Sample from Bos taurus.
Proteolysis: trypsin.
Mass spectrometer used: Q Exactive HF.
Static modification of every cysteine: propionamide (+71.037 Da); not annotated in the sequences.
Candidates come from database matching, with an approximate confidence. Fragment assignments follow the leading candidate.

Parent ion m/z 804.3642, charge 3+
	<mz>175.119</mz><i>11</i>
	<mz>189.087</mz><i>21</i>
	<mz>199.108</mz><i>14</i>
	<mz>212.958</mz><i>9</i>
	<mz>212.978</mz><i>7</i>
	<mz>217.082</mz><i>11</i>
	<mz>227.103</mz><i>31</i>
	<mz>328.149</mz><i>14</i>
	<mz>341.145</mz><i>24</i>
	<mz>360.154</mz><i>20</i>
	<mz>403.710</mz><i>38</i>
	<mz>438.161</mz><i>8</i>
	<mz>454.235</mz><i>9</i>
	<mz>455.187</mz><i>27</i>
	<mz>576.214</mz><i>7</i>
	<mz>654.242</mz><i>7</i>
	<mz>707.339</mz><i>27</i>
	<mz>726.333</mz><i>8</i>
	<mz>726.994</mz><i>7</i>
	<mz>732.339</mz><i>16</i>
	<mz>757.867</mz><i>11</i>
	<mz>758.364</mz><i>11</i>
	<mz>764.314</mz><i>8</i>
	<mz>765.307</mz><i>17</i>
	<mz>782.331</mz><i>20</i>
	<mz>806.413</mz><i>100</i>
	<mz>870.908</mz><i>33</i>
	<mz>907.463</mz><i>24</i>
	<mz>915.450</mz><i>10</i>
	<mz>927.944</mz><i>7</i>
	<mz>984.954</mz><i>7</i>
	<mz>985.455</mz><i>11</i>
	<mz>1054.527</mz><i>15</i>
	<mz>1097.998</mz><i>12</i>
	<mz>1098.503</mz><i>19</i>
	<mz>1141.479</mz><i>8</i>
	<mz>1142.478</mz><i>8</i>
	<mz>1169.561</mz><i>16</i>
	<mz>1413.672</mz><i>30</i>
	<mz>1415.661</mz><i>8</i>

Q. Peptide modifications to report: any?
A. No, none to report.

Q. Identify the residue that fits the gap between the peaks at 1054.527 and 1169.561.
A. The gap comes to 115.034. The residue that fits is aspartate (D), residue mass 115.027.

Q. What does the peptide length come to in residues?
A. It has 20 residues.

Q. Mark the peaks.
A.
- 175.119: y1
- 806.413: y6
- 403.710: y6++
- 907.463: y7
- 454.235: y7++
- 1054.527: y8
- 1169.561: y9
- 1413.672: y11
- 707.339: y11++
- 757.867: y12++
- 870.908: y14++
- 927.944: y15++
- 984.954: y16++
- 1097.998: y18++
- 732.339: y18+++
- 217.082: b2
- 654.242: b6-NH3
- 189.087: a2
- 199.108: internal-TP
- 227.103: internal-PE
- 328.149: internal-TPE
- 341.145: internal-PEN
- 360.154: internal-PFD
- 455.187: internal-PENN
- 758.364: y12++ 13C
- 985.455: y16++ 13C
- 1098.503: y18++ 13C

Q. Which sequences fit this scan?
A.
#1 DTPENNPETPFDFTPENYKR, 0.99